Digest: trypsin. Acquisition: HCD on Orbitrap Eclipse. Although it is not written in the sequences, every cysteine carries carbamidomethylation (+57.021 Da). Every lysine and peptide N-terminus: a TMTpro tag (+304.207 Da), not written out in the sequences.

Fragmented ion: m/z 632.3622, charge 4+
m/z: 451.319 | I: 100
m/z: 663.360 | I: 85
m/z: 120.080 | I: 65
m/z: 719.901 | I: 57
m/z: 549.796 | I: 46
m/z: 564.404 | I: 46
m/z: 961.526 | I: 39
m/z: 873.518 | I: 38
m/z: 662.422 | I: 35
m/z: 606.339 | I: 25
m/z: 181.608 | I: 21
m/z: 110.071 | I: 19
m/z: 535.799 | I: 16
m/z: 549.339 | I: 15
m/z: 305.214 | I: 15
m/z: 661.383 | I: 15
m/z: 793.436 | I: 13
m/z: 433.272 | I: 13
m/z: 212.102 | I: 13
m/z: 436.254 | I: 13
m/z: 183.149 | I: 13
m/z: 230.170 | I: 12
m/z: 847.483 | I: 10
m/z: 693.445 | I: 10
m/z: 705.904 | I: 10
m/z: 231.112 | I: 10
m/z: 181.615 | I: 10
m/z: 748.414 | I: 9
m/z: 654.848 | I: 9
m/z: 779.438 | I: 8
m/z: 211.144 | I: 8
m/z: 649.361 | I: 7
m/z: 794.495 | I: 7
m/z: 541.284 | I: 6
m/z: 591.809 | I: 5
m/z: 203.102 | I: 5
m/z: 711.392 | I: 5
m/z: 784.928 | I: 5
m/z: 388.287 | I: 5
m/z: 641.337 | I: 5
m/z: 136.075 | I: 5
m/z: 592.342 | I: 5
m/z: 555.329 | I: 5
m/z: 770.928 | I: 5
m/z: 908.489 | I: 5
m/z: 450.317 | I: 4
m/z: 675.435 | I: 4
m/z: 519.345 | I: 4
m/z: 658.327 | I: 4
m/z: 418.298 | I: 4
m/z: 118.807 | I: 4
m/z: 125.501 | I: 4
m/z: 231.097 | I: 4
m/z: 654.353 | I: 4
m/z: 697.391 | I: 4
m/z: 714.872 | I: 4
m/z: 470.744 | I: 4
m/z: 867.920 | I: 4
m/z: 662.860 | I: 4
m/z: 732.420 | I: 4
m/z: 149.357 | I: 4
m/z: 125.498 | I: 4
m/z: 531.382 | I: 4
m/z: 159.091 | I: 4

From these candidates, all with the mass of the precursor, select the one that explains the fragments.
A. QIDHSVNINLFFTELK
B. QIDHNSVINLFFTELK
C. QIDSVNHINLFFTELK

Candidate C. Matched fragment ions of the b and y series: 11 for A, 11 for B and 14 for C.

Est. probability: 0.99
Assignments: 451.319 y1 | 564.404 y2 | 693.445 y3 | 794.495 y4 | 433.272 b1 | 661.383 b3 | 748.414 b4 | 847.483 b5 | 961.526 b6 | 549.796 b7(2+) | 606.339 b8(2+) | 663.360 b9(2+) | 719.901 b10(2+) | 793.436 b11(2+) | 675.435 y3-H2O | 541.284 b7-NH3(2+) | 654.353 b9-H2O(2+) | 654.848 b9-NH3(2+) | 711.392 b10-NH3(2+) | 784.928 b11-NH3(2+) | 908.489 b13-H2O(2+) | 203.102 internal TE-CO | 231.097 internal TE | 110.071 immonium H | 120.080 immonium F | 305.214 cleaved tag